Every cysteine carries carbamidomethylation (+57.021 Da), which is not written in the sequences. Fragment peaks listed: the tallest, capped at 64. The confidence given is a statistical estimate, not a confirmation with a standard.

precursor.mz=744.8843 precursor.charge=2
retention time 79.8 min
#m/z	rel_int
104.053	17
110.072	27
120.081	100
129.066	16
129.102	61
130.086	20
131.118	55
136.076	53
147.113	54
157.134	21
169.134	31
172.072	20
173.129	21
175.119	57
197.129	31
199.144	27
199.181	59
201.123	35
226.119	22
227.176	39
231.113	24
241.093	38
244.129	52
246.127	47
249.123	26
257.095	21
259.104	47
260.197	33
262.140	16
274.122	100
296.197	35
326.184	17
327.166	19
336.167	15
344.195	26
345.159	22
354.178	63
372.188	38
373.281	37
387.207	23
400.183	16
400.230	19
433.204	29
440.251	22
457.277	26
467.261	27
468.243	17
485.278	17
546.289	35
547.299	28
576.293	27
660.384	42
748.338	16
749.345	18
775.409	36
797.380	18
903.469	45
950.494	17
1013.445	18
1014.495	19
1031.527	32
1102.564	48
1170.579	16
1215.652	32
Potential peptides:
  LCLAQQDIFRPQ	confident
Formula: C65H105N19O19S; Calculated monoisotopic mass: 1487.7555 Da; Backbone bonds with an ion: 9 of 11; Precursor neutral mass: 1487.754 Da; Peptide ends: one end was not made by the enzyme
Labelled peaks:
244.13	y2+
400.23	y3+
547.30	y4+
660.38	y5+
775.41	y6+
903.47	y7+
1031.53	y8+
1102.56	y9+
1215.65	y10+
274.12	b2+
387.21	b3+
129.07	y1-H2O+
226.12	y2-H2O+
1014.50	y8-NH3+
246.13	a2+
345.16	int CLA
120.08	Imm-F

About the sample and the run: The specimen is from Staphylococcus aureus. The sample: strain: SA191REV (sequence type 239); material: cells; medium: LB. Digestion of the proteins employed trypsin. Spectra were acquired on Q Exactive HF.